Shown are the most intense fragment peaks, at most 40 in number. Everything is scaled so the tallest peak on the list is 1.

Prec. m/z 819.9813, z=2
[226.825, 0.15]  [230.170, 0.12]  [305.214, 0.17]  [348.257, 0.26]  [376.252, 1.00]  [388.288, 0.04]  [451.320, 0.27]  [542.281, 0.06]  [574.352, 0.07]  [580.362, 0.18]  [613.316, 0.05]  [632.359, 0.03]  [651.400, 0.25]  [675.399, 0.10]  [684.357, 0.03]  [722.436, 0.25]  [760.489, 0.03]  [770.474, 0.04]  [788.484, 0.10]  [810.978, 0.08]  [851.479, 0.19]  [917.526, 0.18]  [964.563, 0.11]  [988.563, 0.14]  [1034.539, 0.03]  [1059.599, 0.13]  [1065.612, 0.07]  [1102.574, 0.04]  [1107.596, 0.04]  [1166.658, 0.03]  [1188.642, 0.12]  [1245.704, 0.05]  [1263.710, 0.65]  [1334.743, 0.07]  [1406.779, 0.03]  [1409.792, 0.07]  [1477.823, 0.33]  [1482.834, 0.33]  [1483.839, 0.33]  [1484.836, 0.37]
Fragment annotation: 451.320 y1, 580.362 y2, 651.400 y3, 722.436 y4, 851.479 y5, 964.563 y6, 1065.612 y7, 1166.658 y8, 1263.710 y9, 632.359 y9^2+, 376.252 b1, 574.352 b3, 675.399 b4, 788.484 b5, 917.526 b6, 988.563 b7, 1059.599 b8, 1188.642 b9, 1245.704 y9-H2O, 770.474 b5-H2O, 348.257 a1, 760.489 a5, 810.978 precursor-H2O^2+, 542.281 PTTLE internal, 613.316 PTTLEA internal, 305.214 whole tag
Call: [TMTpro]-APTTLEAAEK[TMTpro] (confidence 0.99)
Modified residues: a TMTpro tag on the N-terminus and a TMTpro tag on K10
Monoisotopic mass: 1637.9485 Da
Share of listed intensity explained: 70%
Bonds covered: 9 of 9
Organism: Bdellovibrio bacteriovorus
Neutral mass: 1637.948 Da

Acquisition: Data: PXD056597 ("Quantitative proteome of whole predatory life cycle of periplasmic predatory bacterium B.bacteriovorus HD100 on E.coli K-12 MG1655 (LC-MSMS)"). In terms of species, the sample is from Bdellovibrio bacteriovorus HD100. Experimental condition: strain: HD100 and K-12 MG1655; material: cell pellet; genotype: wild type; medium: Ca/HEPES buffer. Proteolysis was carried out with trypsin. MS/MS acquired on Orbitrap Fusion Lumos.